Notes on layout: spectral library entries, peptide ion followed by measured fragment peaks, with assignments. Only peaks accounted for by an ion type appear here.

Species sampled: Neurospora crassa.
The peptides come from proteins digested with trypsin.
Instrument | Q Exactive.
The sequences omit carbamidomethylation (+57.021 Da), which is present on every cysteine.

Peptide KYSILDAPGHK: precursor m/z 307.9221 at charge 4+
110.072	79	Imm-H
129.103	100	y1-H2O
130.087	56	y1-NH3
136.076	16	Imm-Y
147.113	62	y1
255.146	28	y5^2+
284.172	19	y2
292.166	9	b2
294.185	12	b5-H2O^2+
438.248	28	y4
Estimated probability: 99%

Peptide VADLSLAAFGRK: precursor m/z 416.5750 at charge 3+
112.087	9	Imm-R-NH3
120.081	17	Imm-F
129.103	100	y1-H2O
130.086	15	y1-NH3
143.118	59	a2
147.113	20	y1
171.113	31	b2
254.150	9	SLA-H2O internal
272.161	8	SLA internal
286.139	5	b3
300.155	10	ADL internal
360.234	19	y3
387.185	8	ADLS internal
425.253	7	y8^2+
490.278	6	y4-NH3
507.302	26	y4
561.315	6	y5-NH3
578.342	57	y5
649.381	96	y6
762.456	29	y7
849.495	41	y8
Estimated probability: 98%

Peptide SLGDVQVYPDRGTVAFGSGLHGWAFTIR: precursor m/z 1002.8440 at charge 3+
101.072	12	Imm-Q
110.072	50	Imm-H
120.081	32	Imm-F
159.091	7	Imm-W
173.129	100	a2
175.119	37	y1
183.113	6	b2-H2O
195.088	10	HG internal
201.124	47	b2
228.134	22	VQ internal
258.145	14	b3
272.125	7	GDV internal
286.140	13	LGD internal
355.160	14	b4-H2O
373.172	37	b4
444.244	12	a5
454.230	19	b5-H2O
472.242	17	b5
494.264	29	y8^2+
536.322	12	y4
582.285	9	b6-H2O
583.276	7	b6-NH3
600.296	7	b6
607.359	29	y5
699.366	9	b7
771.398	9	b15-NH3^2+
793.436	25	y6
844.416	7	b8-H2O
850.458	89	y7
958.497	7	y18-NH3^2+
967.004	16	y18^2+
987.516	41	y8
1064.526	7	y20-NH3^2+
1073.053	20	y20^2+
1073.553	38	y20^2+ isotope
1154.588	33	y21^2+
1157.611	8	y10
1204.120	29	y22^2+
1244.639	6	y11
1259.648	19	y23-NH3^2+
1268.158	22	y23^2+
1301.680	17	y12
1317.692	12	y24^2+
1403.706	12	y26^2+
1448.721	9	y13
Estimated probability: 99%